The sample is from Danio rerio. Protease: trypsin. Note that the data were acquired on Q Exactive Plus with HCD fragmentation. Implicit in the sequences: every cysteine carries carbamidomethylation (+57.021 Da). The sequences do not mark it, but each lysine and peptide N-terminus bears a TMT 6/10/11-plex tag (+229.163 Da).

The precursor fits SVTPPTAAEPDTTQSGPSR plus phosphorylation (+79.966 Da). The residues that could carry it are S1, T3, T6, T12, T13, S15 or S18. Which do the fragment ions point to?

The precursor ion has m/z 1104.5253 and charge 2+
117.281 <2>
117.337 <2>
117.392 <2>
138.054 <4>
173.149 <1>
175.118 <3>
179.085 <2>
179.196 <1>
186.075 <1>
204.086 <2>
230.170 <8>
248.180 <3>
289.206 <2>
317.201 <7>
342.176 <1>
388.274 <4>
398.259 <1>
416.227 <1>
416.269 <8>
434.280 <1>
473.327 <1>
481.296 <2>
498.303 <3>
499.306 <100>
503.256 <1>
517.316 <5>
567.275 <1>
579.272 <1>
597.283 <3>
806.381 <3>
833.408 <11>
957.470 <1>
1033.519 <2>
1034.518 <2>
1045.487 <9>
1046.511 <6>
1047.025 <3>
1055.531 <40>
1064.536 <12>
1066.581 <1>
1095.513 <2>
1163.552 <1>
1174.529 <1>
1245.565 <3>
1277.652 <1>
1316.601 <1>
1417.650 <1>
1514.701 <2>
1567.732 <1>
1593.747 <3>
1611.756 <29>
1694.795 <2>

The modification lies on T3, hence SVT[+79.9663]PPTAAEPDTTQSGPSR. Ion evidence (b1 at 317.201 and b2 at 416.269) fits T3, not S1. When tested against b3 at 597.283, y16(2+) at 806.381 and y16 at 1611.756, the placement at T3 holds and the placement at T6 does not. It is T3, and not T12, that fits y8 at 833.408, y10 at 1045.487 and y16 at 1611.756.

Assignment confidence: very strong, 99%
Peak identities:
b3-H3PO4 499.306
prec-H3PO4(2+) 1055.531
y16 1611.756
y8 833.408
y10 1045.487
intact tag 230.170
b2 416.269
b1 317.201
a2 388.274
b3 597.283
y16(2+) 806.381
y16-H2O 1593.747
y12 1245.565
y1 175.118
y15 1514.701
prec-H2O(2+) 1095.513
y17-H3PO4 1694.795
a1 289.206
b11-H3PO4 1277.652
y11 1174.529
y14 1417.650
y4 416.227
b9 1163.552
b2-H2O 398.259
y5 503.256
y13 1316.601
y3-NH3 342.176
internal PPTAAE 567.275
b3-H2O 579.272